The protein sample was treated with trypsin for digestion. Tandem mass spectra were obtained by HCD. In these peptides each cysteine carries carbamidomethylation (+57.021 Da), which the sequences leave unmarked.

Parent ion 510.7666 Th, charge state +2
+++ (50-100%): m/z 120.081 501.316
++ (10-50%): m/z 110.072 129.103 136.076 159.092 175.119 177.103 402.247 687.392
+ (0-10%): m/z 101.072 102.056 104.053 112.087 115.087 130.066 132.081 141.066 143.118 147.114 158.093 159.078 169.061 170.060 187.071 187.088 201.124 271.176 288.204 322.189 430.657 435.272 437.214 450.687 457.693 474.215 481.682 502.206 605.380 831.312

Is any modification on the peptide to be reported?
None to report.

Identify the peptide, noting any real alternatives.
EGFWVNLR (99%)

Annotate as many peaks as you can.
175.119 (y1+), 288.204 (y2+), 402.247 (y3+), 501.316 (y4+), 687.392 (y5+), 187.071 (b2+), 158.093 (y1-NH3+), 271.176 (y2-NH3+), 169.061 (b2-H2O+), 502.206 (b4-H2O+), 102.056 (a1+), 159.078 (a2+), 112.087 (immonium R-NH3), 120.081 (immonium F), 159.092 (immonium W)

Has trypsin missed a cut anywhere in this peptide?
None were missed.

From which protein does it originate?
Toll-like receptor 2 (TLR2, O60603), residues 772 to 779.

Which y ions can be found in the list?
y1, y2, y3, y4 and y5.

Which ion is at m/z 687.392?
Peak m/z 687.392 -> y5+: the last 5 residues (WVNLR), charge 1+.